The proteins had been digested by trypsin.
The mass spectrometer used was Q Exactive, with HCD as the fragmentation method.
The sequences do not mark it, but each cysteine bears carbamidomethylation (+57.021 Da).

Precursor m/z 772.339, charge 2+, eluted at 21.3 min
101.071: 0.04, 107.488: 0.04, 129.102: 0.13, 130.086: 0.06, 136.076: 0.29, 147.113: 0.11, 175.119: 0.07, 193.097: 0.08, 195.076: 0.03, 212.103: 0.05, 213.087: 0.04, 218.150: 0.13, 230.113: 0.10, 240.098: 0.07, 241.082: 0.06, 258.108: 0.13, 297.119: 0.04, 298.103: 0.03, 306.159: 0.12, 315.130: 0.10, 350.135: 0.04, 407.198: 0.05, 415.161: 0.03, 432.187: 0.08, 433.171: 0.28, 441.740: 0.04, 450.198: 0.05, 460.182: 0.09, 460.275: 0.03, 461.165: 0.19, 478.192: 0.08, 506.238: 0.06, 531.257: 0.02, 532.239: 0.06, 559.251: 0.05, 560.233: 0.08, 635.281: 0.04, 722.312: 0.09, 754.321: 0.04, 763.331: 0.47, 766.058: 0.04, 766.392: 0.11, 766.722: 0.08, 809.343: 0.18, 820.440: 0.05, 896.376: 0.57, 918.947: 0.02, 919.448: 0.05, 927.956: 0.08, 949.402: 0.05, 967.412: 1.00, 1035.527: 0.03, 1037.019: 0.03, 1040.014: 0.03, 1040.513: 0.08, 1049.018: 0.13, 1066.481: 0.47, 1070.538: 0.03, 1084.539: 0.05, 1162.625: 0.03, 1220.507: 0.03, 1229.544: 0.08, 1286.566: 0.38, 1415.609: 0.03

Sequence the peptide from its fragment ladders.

From precursor m/z 772.339 and charge 2+, the neutral mass comes to 1542.663 Da.

y series, C-terminal residue first, counted from water plus a proton (19.018):
y1 175.119: +156.101 = R
y2 306.159: +131.040 = M
y4 506.238: +200.079 = a gap that could be A + E
y5 635.281: +129.043 = E
y6 722.312: +87.031 = S
y7 809.343: +87.031 = S
y8 896.376: +87.033 = S
y9 967.412: +71.036 = A
y10 1066.481: +99.069 = V
y11 1229.544: +163.063 = Y
y12 1286.566: +57.022 = G
y13 1415.609: +129.043 = E
Beyond the last y ion, up to the whole peptide (MH+): 128.06 = Q

The b series is read from the N-terminus and starts from a proton (1.007):
b2 258.108: +257.101 = a gap that could be A + W, or C(+57.02) + P, or E + Q
b3 315.130: +57.022 = G
b4 478.192: +163.062 = Y

What the steps support is QEGYVASSSE[200.079 Da]MR; they leave the rest open.

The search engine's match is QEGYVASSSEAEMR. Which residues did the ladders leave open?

200.079 = AE (calculated 200.080)
The peptide's calculated mass is 1542.662 Da.

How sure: near certain
Fragment matches: 967.41 y9; 896.38 y8; 763.33 p-H2O²⁺; 1066.48 y10; 1286.57 y12; 136.08 Imm-Y; 461.17 b4-NH3; 809.34 y7; 258.11 b2; 306.16 y2; 230.11 a2; 315.13 b3; 722.31 y6; 460.18 b4-H2O; 1229.54 y11; 478.19 b4; 560.23 b5-NH3; 240.10 b2-H2O; 175.12 y1; 506.24 y4; 241.08 b2-NH3; 559.25 b5-H2O; 949.40 y9-H2O; 450.20 a4; 297.12 b3-H2O; 350.14 internal EGY; 101.07 a1; 635.28 y5; 1415.61 y13; 1220.51 b12-H2O; 298.10 b3-NH3